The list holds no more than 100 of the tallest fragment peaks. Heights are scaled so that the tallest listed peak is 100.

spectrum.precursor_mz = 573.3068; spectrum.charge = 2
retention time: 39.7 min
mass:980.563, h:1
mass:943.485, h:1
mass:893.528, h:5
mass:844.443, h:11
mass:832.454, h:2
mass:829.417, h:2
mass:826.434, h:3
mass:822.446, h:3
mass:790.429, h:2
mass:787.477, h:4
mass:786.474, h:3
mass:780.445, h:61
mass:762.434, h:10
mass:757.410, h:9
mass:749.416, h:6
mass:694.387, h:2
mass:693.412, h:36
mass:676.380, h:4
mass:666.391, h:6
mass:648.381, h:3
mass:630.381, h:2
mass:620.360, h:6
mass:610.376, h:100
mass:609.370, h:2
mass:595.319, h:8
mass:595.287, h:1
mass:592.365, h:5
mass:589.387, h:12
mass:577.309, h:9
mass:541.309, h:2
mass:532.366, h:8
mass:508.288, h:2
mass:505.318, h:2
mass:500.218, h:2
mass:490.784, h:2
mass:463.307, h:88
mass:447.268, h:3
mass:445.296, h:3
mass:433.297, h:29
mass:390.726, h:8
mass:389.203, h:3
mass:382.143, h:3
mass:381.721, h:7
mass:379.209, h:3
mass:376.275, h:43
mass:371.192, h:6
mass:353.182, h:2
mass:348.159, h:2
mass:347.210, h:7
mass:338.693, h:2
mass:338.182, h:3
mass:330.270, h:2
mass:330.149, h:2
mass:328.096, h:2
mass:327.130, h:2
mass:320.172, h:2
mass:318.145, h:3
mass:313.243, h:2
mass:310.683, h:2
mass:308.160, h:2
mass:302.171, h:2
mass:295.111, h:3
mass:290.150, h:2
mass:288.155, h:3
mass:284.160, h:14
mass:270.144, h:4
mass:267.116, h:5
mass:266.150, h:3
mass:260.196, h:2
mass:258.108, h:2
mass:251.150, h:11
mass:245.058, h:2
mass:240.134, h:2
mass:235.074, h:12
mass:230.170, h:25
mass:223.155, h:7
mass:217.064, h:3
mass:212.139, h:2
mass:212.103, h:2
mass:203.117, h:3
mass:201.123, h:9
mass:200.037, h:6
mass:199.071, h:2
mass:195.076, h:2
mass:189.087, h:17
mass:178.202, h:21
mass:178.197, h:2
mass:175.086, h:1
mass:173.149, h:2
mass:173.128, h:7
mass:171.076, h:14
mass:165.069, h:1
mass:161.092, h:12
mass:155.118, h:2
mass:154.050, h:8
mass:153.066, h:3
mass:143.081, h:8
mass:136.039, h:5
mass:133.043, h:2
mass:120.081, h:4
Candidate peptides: {"TSLSM(ox)FSK(tmt)": "firm"}
PTMs: oxidation on M5 and a TMT 6/10/11-plex tag on K8
Theoretical neutral mass: 1144.6001 Da
Mass error: -0.9 ppm
Cleavages seen: 6 of 7
Neutral mass: 1144.599 Da
Residues the ladder does not order: T1-S2
Peak labels:
m/z 120.081: immonium F
m/z 161.092: a2
m/z 171.076: b2-H2O
m/z 173.128: internal SL-CO
m/z 189.087: b2
m/z 201.123: internal SL
m/z 217.064: internal SM(ox)-H2O
m/z 230.170: intact tag
m/z 235.074: internal SM(ox)
m/z 267.116: internal M(ox)F-CO
m/z 270.144: internal SLS-H2O
m/z 284.160: b3-H2O
m/z 288.155: internal SLS
m/z 295.111: internal M(ox)F
m/z 302.171: b3
m/z 330.149: internal LSM(ox)-H2O
m/z 347.210: y4-CH4SO^2
m/z 348.159: internal LSM(ox)
m/z 371.192: b4-H2O
m/z 376.275: y1
m/z 379.209: y4^2
m/z 382.143: internal SM(ox)F
m/z 389.203: b4
m/z 445.296: y2-H2O
m/z 463.307: y2
m/z 541.309: precursor-CH4SO^2
m/z 592.365: y3-H2O
m/z 610.376: y3
m/z 693.412: y4-CH4SO
m/z 757.410: y4
m/z 780.445: y5-CH4SO
m/z 826.434: y5-H2O
m/z 844.443: y5
m/z 893.528: y6-CH4SO
m/z 980.563: y7-CH4SO

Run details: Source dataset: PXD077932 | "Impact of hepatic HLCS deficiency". Origin (species): Mus musculus. Sample details: run type: fraction series; material: liver; genotype: Hlcs floxed; time: 24 h fasted; tmt mix: eGFP-injected control and iCre-injected Hlcs liver knockout; fraction: 14. Proteolytic enzyme: trypsin. MS/MS on Orbitrap Fusion Lumos, fragmentation by HCD.